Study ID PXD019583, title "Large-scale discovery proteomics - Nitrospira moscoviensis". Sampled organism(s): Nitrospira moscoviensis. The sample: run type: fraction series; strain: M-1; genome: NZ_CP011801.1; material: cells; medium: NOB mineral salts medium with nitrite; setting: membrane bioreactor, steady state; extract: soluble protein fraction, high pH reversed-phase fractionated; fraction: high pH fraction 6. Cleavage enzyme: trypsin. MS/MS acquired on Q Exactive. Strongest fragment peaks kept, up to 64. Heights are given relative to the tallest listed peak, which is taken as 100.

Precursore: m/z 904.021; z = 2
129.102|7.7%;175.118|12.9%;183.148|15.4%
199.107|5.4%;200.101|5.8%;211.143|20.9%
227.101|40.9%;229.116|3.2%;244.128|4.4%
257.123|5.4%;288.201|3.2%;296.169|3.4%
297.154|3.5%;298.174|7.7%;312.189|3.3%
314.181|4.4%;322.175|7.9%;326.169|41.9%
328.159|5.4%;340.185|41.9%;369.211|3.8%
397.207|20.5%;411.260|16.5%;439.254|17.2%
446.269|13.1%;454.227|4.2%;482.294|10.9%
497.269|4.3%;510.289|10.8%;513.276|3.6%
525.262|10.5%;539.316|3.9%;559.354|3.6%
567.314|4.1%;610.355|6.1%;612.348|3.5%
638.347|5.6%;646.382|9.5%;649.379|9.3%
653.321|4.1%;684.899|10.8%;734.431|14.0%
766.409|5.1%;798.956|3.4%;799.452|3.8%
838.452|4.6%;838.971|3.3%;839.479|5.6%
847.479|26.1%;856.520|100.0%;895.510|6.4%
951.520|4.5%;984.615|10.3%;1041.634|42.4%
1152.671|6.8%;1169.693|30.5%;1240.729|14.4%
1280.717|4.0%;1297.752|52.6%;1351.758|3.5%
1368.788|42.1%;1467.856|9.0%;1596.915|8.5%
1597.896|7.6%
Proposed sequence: LPEVAGAQGKPLSISALR 0.99
PTMs: none | Formula: C80H139N23O24 | Intensity explained: 93% | Bond coverage: 15 of 17 | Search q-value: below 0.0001 | Species: Nitrospira moscoviensis
Annotated peaks: y1 (175.12), y2 (288.20), y4 (446.27), y5 (559.35), y6 (646.38), y8 (856.52), y9 (984.62), y10 (1041.63), y11 (1169.69), y12 (1240.73), y13 (1297.75), y13++ (649.38), y14 (1368.79), y14++ (684.90), y15 (1467.86), y15++ (734.43), y16++ (798.96), y17++ (847.48), b2 (211.14), b3 (340.19), b4 (439.25), b5 (510.29), b6 (567.31), b7 (638.35), b8 (766.41), b10 (951.52), y11-NH3 (1152.67), y13-NH3 (1280.72), y14-NH3 (1351.76), y17-NH3++ (838.97), b3-H2O (322.18), a2 (183.15), a3 (312.19), a4 (411.26), a5 (482.29), a6 (539.32), a7 (610.36), precursor-NH3++ (895.51), internal PE-CO (199.11), internal AQ (200.10), internal PE (227.10), internal EV (229.12), internal GAQ (257.12), internal PLS (298.17), internal QGK (314.18), internal PEV (326.17), internal AGAQ (328.16), internal PEVA (397.21), internal PEVAG (454.23), internal PEVAGA (525.26), y16++ iso1 (799.45), y17-NH3++ iso1 (839.48)